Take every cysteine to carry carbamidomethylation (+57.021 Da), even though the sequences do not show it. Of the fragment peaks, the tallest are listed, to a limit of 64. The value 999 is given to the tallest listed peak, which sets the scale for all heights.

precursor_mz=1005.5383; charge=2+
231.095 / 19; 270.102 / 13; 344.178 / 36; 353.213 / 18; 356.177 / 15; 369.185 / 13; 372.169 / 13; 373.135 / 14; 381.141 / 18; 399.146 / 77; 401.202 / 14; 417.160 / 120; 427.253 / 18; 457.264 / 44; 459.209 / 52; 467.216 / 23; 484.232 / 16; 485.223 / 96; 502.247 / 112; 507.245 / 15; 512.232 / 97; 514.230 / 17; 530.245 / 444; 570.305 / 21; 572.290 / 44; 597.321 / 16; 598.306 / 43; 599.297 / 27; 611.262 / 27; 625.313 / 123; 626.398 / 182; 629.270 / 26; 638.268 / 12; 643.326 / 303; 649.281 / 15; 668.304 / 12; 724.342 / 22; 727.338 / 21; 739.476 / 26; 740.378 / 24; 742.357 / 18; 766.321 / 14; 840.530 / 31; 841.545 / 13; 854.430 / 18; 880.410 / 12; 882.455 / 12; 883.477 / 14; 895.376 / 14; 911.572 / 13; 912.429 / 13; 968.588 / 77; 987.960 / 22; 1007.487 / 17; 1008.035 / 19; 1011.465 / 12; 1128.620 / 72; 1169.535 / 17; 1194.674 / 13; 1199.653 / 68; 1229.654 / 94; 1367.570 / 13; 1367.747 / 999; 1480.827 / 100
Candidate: ADTELIPAACGATLPALGLR
Confidence: very high, 99%
Elemental formula: C87H148N24O28S
Calculated mass: 2009.0616 Da
Error: +0.2 ppm
Intensity explained: 77%
Backbone bonds with an ion: 11 of 19
Protein match: Valine--tRNA ligase (Vars1, Q9Z1Q9)
Position in protein: 103-122
Taxon: Mus musculus
Neutral mass: 2009.062 Da
Specificity: one end was not made by the enzyme
Peaks accounted for: 231.095 [internal TE], 344.178 [internal TEL], 399.146 [b4-H2O], 417.160 [b4], 457.264 [internal TELI], 459.209 [internal DTEL], 502.247 [a5], 512.232 [b5-H2O], 530.245 [b5], 625.313 [b6-H2O], 626.398 [y6], 643.326 [b6], 739.476 [y7], 740.378 [b7], 840.530 [y8], 882.455 [b9], 911.572 [y9], 968.588 [y10], 1128.620 [y11], 1199.653 [y12], 1367.747 [y14], 1480.827 [y15]

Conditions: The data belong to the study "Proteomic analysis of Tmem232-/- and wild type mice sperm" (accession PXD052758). The sample under study is from Mus musculus. Conditions of this sample: material: sperm from caudal epididymis; time: 8 weeks old; multiplexed genotypes: Tmem232 knockout and wild type. Digest: trypsin. Spectra were acquired on timsTOF Pro. Fragments with a clear isotope pattern were recalculated as singly charged ions.